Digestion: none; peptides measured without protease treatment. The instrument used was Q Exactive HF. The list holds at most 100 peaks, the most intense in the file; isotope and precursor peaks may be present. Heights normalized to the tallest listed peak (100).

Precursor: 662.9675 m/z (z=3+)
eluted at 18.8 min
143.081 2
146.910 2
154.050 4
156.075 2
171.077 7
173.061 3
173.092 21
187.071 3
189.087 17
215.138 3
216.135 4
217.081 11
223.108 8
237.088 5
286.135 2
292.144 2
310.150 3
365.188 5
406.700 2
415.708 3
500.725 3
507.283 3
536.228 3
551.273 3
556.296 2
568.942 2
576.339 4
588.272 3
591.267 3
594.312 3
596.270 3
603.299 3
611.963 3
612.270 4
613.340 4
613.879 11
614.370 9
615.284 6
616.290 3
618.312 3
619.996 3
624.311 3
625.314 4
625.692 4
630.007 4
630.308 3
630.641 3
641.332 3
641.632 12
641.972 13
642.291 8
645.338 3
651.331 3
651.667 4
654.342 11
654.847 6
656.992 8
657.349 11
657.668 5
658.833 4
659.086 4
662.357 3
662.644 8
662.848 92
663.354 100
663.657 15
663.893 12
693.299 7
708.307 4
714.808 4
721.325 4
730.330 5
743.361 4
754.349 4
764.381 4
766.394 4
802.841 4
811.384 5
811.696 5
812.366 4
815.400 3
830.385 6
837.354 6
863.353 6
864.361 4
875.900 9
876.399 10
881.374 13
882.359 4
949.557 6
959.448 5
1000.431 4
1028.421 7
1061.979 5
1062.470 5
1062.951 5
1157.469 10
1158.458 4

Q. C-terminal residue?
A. Alanine, A.

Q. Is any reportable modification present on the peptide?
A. Yes, it bears oxidation on M16.

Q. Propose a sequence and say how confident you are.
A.
* SYNRGDSTFESKSYKM(ox)A (99%)

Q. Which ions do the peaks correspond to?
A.
173.092	y_2-CH4SO
223.108	a_2
237.088	y_2
365.188	y_3
406.700	y_7-H2O²⁺
415.708	y_7²⁺
615.284	y_5
616.290	y_5 isotope
641.632	prec-CH4SO³⁺
641.972	prec-CH4SO³⁺ isotope
693.299	b_6
721.325	b_13-H2O²⁺
730.330	b_13²⁺
743.361	y_6
802.841	b_14-H2O²⁺
863.353	b_8-H2O
864.361	b_8-H2O isotope
875.900	b_15²⁺
876.399	b_15²⁺ isotope
881.374	b_8
959.448	y_8
1157.469	b_10

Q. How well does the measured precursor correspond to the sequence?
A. m/z calculated: 662.9669. Resulting error: +0.9 ppm.

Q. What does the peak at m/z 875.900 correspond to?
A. Assignment for m/z 875.900: b_15²⁺, i.e. the first 15 residues (SYNRGDSTFESKSYK), charge 2+.

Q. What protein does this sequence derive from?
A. Fibrinogen alpha chain (FGA, P02671), residues 588 to 604.

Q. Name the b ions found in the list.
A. b6, b8, b10, b13 and b15.